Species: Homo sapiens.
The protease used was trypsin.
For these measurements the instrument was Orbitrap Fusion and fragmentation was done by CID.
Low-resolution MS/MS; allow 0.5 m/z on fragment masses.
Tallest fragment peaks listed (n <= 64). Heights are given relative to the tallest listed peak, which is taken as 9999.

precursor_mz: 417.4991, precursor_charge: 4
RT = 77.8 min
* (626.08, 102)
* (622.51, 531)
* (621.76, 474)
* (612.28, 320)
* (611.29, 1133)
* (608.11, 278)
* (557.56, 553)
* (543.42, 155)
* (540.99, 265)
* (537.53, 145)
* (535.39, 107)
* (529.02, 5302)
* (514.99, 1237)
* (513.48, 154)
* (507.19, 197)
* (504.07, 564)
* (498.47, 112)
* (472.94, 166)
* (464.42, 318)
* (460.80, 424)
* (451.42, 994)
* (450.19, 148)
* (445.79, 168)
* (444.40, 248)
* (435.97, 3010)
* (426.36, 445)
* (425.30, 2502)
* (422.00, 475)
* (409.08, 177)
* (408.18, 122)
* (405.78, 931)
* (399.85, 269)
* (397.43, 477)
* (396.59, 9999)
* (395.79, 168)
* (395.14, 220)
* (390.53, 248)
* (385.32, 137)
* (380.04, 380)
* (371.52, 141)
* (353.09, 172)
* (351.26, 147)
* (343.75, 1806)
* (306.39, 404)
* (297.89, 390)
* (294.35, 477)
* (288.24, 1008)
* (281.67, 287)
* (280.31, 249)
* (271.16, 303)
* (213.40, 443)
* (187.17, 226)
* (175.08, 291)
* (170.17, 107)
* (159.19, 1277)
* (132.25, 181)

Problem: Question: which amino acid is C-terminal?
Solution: R, that is, arginine.

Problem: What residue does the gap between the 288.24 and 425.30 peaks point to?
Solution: It works out to 137.06, which fits histidine (H) (residue mass 137.06).

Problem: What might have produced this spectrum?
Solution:
#1 [+229.1629]-K[+229.1629]PWWWHLR 99%

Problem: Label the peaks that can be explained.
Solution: 159.19 (imm. W); 175.08 (y1); 271.16 (y2-NH3); 288.24 (y2); 306.39 (y4^2); 425.30 (y3); 426.36 (y3 iso1); 435.97 (b3^2); 529.02 (b4^2); 540.99 (y7^2); 611.29 (y4); 612.28 (y4 iso1)